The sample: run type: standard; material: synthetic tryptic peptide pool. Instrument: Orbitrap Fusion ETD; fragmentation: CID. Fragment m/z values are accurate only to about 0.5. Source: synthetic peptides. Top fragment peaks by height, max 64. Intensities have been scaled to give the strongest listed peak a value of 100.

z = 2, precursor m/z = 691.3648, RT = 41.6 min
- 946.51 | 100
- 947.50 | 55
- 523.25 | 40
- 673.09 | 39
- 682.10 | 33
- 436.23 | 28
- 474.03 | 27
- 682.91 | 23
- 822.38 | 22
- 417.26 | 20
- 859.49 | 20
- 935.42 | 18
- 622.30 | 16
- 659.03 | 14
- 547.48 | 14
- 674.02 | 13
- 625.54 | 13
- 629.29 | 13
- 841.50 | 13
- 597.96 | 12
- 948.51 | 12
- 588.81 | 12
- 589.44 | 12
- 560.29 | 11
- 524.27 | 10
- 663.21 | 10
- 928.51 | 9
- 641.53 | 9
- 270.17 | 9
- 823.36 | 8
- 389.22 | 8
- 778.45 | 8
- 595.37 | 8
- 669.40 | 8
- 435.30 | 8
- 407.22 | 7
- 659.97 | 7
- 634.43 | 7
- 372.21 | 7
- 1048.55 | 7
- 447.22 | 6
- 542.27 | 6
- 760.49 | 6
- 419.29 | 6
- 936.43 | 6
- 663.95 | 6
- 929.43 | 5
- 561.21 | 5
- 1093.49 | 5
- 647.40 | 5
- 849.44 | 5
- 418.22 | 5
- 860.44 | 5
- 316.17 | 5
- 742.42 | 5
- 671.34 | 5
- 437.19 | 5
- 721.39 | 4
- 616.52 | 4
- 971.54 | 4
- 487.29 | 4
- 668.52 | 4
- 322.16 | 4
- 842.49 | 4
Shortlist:
#1 FSVIIEAVSNM(ox)R (secure)
Modifications: oxidation on M11
Elemental formula: C60H100N16O19S
Monoisotopic mass: 1380.7071 Da
Precursor mass error: +5.7 ppm
Bond coverage: 7 of 11
Neutral mass: 1380.715 Da
Stretches of unproven order: F1-V3, E6-A7, M11-R12
Fragment annotation: 316.17 b_3-H2O, 322.16 y_2, 419.29 a_4, 436.23 y_3, 437.19 y_3 isotope, 447.22 b_4, 523.25 y_4, 524.27 y_4 isotope, 542.27 b_5-H2O, 560.29 b_5, 561.21 b_5 isotope, 622.30 y_5, 671.34 b_6-H2O, 682.10 p-H2O^2, 742.42 b_7-H2O, 760.49 b_7, 822.38 y_7, 823.36 y_7 isotope, 841.50 b_8-H2O, 842.49 b_8-H2O isotope, 859.49 b_8, 860.44 b_8 isotope, 928.51 b_9-H2O, 929.43 b_9-H2O isotope, 935.42 y_8, 936.43 y_8 isotope, 946.51 b_9, 947.50 b_9 isotope, 1048.55 y_9